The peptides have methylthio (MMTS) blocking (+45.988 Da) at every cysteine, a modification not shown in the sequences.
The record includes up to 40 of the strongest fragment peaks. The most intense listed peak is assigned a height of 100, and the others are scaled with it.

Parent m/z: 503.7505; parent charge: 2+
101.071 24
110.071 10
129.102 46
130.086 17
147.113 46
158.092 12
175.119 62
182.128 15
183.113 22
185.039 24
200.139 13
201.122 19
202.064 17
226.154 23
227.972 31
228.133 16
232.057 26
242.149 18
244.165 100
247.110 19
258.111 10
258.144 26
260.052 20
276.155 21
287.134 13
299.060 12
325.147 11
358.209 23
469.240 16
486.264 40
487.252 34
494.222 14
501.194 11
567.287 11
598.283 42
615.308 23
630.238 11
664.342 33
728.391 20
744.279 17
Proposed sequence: QVDPAYTGR (0.99)
Chemical formula: C43H67N13O15; Calculated mass: 1005.4880 Da; Share of listed intensity explained: 20%; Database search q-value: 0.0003; Organism: Homo sapiens; Order not shown by the fragments: Q1-V2, A5-G8
Annotation: a1 101.071, y1-17 158.092, y1 175.119, a2 200.139, b2 228.133, b3-18 325.147, b5-17 494.222, y5 567.287, y6 664.342

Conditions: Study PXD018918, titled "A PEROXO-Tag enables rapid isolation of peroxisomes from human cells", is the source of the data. The sample originates from Homo sapiens. Recorded for this sample: strain: HEK293T; material: whole-cell lysate; extract: none (whole-cell digest); pool: Control-PEROXO and HA-PEROXO cells combined, high pH fractionated. Proteins were proteolysed with trypsin. The mass spectrometer was Q Exactive HF-X.